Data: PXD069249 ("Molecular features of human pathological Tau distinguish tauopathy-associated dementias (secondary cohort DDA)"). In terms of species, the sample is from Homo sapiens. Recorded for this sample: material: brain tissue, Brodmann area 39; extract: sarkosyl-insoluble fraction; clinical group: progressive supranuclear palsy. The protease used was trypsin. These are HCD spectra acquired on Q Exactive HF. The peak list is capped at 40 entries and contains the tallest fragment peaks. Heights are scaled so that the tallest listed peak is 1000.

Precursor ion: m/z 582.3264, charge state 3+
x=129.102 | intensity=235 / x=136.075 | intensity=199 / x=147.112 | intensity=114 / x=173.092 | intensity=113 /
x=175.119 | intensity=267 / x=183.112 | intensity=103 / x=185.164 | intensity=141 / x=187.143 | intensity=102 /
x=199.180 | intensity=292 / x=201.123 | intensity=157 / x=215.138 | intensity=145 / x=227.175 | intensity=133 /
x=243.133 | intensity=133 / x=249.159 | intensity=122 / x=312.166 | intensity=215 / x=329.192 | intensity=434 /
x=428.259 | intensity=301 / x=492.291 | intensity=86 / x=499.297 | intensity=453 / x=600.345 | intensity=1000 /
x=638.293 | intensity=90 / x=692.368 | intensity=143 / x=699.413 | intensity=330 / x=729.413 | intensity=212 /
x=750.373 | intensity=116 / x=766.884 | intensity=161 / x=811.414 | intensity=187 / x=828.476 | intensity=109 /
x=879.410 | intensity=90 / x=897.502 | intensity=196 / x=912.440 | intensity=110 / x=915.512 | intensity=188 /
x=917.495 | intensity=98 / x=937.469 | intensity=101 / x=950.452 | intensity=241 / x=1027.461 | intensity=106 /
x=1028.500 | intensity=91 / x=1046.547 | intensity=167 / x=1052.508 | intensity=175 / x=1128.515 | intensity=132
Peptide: KTLSGLEVSMVTAVPGR (prob. 99%)
Modifications: none | Intensity explained: 59% | Backbone bonds with an ion: 9 of 16 | Protein match: Glutathione reductase, mitochondrial (GSR, P00390) | Position in protein: 300-316 | Organism: Homo sapiens | Residues whose order the peaks leave open: K1-E7, P15-G16
Interpreted peaks: y1 at 175.119, y3 at 329.192, y4 at 428.259, y5 at 499.297, y6 at 600.345, y7 at 699.413, b7 at 729.413, b8 at 828.476, b9 at 915.512, b10 at 1046.547, y3-17 at 312.166, b9-18 at 897.502, TA internal at 173.092, LS-18 internal at 183.112, TL-28 internal at 187.143, LS internal at 201.123, TL internal at 215.138, LE internal at 243.133